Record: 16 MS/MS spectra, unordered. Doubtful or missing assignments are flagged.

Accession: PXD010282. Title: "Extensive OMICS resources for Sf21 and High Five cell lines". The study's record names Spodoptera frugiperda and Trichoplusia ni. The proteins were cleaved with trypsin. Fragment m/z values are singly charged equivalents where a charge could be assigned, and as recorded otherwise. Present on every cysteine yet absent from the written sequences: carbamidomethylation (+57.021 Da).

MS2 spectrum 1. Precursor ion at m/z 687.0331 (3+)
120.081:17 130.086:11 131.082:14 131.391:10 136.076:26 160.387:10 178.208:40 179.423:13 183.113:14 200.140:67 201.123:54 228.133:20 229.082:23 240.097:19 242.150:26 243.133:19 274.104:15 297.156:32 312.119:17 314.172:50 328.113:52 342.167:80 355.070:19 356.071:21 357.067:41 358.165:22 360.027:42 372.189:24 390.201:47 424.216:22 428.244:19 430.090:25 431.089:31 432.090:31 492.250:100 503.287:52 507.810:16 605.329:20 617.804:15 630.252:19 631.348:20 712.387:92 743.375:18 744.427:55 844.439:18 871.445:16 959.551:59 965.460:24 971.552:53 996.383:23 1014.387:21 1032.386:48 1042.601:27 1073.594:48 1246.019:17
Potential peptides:
1. QAELFTAQQANLLQINEK (very likely)
Error: +1.4 ppm; Matched intensity: 25%
Assignments: {"y6": 744.427, "y8": 971.552, "y4": 503.287, "internal AEL": 314.172, "y3": 390.201, "y9": 1042.601, "y3-H2O": 372.189, "b4-H2O": 424.216, "y5": 631.348, "b7-H2O": 743.375, "b3-NH3": 312.119, "F immonium": 120.081, "b8-H2O": 871.445, "y1-NH3": 130.086}

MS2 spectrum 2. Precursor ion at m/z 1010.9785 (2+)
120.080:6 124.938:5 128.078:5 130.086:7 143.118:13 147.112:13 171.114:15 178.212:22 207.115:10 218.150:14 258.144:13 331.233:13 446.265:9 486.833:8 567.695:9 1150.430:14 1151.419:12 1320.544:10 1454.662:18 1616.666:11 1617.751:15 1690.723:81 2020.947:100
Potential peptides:
1. DNVNMNTCGTQRALDIAK (toss-up)
Assignments: {"precursor": 2020.947, "b15": 1690.723, "y2": 218.150, "y3": 331.233, "y1": 147.112, "y1-NH3": 130.086}

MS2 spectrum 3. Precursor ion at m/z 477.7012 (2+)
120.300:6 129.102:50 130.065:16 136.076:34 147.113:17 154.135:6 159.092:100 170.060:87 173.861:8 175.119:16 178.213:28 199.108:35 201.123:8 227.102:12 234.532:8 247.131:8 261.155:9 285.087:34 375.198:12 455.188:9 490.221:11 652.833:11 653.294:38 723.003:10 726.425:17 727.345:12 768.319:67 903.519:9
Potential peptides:
1. WDYDNNK (near certain)
Error: -0.1 ppm; Matched intensity: 50%
Assignments: {"W immonium": 159.092, "y6": 768.319, "y1-H2O": 129.102, "y5": 653.294, "Y immonium": 136.076, "y1": 147.113, "y3": 375.198, "y4": 490.221, "y2": 261.155}

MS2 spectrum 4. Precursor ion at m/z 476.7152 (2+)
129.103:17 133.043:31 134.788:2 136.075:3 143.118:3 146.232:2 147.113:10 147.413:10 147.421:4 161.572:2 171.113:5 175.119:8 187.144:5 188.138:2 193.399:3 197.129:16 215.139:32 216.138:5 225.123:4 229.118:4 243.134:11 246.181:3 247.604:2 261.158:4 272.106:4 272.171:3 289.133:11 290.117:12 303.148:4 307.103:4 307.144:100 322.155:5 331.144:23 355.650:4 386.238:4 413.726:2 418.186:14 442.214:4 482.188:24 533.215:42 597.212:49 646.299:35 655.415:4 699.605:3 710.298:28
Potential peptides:
1. ELLDCM(+15.99)R (very likely)
Error: +0.5 ppm; Matched intensity: 51%
Assignments: {"y4": 597.212, "y4-CH4SO": 533.215, "y5-CH4SO": 646.299, "a2": 215.139, "C(cam) immonium": 133.043, "y5": 710.298, "y3": 482.188, "y3-CH4SO": 418.186, "b2": 243.134, "y1": 175.119, "y2": 322.155, "y5 2+": 355.650, "b2-H2O": 225.123}

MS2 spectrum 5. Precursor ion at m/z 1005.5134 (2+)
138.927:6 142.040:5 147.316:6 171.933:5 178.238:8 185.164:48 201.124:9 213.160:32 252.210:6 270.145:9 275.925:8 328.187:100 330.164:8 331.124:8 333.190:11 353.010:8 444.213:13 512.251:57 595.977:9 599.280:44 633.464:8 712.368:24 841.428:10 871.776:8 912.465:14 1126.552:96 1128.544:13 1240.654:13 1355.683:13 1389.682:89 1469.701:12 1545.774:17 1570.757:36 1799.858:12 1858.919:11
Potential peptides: no peptide assigned

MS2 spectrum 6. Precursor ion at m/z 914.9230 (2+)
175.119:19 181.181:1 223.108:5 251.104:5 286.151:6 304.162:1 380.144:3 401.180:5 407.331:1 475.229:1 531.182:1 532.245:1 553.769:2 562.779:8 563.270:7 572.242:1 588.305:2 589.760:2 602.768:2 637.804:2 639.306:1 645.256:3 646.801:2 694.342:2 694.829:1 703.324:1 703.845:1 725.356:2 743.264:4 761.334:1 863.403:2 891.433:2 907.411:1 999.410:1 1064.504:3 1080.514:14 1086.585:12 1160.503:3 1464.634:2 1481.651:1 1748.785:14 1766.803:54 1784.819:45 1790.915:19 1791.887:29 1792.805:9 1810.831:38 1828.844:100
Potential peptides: unknown

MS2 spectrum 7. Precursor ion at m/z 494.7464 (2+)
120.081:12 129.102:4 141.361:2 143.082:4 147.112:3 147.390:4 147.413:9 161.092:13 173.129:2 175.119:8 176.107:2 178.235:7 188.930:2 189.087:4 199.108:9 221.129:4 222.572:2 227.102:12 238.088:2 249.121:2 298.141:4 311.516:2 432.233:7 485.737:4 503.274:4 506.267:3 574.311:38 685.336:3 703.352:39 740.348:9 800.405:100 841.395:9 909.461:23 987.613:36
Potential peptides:
1. STPEAAWAR (near certain)
Error: +0.9 ppm; Matched intensity: 64%
Assignments: {"y7": 800.405, "y6": 703.352, "y5": 574.311, "a2": 161.092, "internal PE": 227.102, "internal TP": 199.108, "y1": 175.119, "y3": 432.233, "b2": 189.087, "internal AA": 143.082, "y4": 503.274, "internal PEA": 298.141, "precursor-H2O 2+": 485.737, "y6-H2O": 685.336}

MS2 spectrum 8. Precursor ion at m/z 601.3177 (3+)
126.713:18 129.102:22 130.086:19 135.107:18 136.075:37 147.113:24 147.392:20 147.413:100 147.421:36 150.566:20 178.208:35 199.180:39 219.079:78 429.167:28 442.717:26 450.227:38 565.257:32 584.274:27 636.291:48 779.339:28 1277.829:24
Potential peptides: no reliable match

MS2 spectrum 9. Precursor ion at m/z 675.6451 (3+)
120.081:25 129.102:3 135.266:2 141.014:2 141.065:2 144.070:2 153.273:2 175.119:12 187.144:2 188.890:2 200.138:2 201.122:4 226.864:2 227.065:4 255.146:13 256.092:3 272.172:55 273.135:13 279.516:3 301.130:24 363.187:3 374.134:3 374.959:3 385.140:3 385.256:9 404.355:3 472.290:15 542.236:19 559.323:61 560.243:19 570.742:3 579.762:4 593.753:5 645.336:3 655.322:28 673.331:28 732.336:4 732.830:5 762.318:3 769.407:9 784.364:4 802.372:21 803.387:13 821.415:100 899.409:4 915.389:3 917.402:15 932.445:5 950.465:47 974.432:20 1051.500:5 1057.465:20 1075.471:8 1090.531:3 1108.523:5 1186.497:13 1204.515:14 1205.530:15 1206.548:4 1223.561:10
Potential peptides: no reliable match

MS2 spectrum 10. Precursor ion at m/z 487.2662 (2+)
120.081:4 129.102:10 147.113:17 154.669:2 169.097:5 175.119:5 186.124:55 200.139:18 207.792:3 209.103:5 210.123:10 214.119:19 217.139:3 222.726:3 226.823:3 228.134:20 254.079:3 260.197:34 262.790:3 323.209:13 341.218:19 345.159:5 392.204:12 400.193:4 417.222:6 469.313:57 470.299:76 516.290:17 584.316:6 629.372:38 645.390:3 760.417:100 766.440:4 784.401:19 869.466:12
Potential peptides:
1. NVMLVNQR (very likely)
Error: +0.4 ppm; Matched intensity: 41%
Assignments: {"y6": 760.417, "a2": 186.124, "y5": 629.372, "b2": 214.119, "y4": 516.290, "y3": 417.222, "b3": 345.159, "y1": 175.119, "y3-NH3": 400.193}

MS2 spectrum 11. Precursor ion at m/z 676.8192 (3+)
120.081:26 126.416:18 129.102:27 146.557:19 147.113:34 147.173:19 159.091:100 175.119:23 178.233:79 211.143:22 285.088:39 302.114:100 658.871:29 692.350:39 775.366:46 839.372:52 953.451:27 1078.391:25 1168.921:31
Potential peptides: unidentified

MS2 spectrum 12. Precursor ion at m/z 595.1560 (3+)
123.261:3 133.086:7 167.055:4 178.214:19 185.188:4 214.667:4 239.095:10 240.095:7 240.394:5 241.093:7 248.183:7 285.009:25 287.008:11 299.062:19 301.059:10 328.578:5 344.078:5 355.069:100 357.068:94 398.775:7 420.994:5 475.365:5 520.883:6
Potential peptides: not identified

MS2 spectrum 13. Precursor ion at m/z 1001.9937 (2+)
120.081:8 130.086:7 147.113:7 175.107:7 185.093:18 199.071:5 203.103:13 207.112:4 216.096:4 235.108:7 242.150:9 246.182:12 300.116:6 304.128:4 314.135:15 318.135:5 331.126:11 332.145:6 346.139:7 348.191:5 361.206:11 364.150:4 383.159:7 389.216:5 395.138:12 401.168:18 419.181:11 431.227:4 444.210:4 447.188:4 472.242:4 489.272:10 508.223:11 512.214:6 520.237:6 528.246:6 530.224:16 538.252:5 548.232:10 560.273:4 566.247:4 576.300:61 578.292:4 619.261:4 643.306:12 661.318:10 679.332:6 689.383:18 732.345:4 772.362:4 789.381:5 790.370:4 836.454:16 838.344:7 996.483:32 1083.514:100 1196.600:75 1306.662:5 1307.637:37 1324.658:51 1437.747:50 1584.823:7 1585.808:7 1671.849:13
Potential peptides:
1. TTESFLQLSCFISQDVK (near certain)
Error: +0.6 ppm; Matched intensity: 86%
Assignments: {"y9": 1083.514, "y10": 1196.600, "y5": 576.300, "y11": 1324.658, "y12": 1437.747, "y11-NH3": 1307.637, "y8": 996.483, "b2-H2O": 185.093, "b4-H2O": 401.168, "y6": 689.383, "y7": 836.454, "b3-H2O": 314.135, "b2": 203.103, "y14": 1671.849, "y2": 246.182, "internal SCF": 395.138, "b4": 419.181, "internal LSCF": 508.223, "y3": 361.206, "internal SQD": 331.126, "b6-H2O": 661.318, "b5-H2O": 548.232, "y4": 489.272, "internal LQ": 242.150, "F immonium": 120.081, "internal SF": 235.108, "y1": 147.113, "a2": 175.107, "y1-NH3": 130.086, "internal ESF-H2O": 346.139, "y13": 1584.823, "b6": 679.332, "b3": 332.145, "a5": 538.252, "b7-H2O": 789.381, "internal SFL": 348.191, "internal FLQ": 389.216, "b5": 566.247, "y4-NH3": 472.242, "internal ESF": 364.150, "internal SF-CO": 207.112, "internal ISQD": 444.210, "internal SQ": 216.096, "b7-NH3": 790.370}

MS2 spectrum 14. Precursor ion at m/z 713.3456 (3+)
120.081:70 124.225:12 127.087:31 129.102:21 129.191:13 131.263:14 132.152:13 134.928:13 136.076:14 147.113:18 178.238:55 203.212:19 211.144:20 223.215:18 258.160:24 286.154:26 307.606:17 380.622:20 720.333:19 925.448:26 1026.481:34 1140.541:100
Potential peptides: no reliable match

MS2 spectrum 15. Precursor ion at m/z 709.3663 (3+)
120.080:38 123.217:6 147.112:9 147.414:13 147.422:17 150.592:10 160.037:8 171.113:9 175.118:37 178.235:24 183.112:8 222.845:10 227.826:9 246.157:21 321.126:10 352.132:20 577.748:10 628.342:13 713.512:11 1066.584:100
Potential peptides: unidentified

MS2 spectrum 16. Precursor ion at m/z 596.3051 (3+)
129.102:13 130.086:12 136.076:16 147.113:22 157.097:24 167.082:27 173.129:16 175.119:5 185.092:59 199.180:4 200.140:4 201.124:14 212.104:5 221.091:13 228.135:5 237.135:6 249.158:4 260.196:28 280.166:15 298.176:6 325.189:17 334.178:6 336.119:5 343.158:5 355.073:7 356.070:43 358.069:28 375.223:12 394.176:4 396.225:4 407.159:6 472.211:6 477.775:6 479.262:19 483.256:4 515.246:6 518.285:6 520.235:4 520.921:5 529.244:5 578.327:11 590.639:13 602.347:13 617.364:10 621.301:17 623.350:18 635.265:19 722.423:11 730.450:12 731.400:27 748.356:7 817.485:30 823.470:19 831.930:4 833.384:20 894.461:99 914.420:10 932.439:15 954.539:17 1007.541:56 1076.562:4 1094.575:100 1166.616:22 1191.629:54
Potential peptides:
1. RASM(+15.99)QWGHSSPSKLAK (likely)
Assignments: {"y8": 817.485, "y1": 147.113, "b7": 833.384, "y9": 954.539, "y2-NH3": 201.124, "y1-H2O": 129.102, "precursor-NH3 3+": 590.639, "y7": 730.450, "y1-NH3": 130.086, "y9 2+": 477.775, "b9 2+": 529.244, "b9-H2O 2+": 520.235, "y2-H2O": 200.140}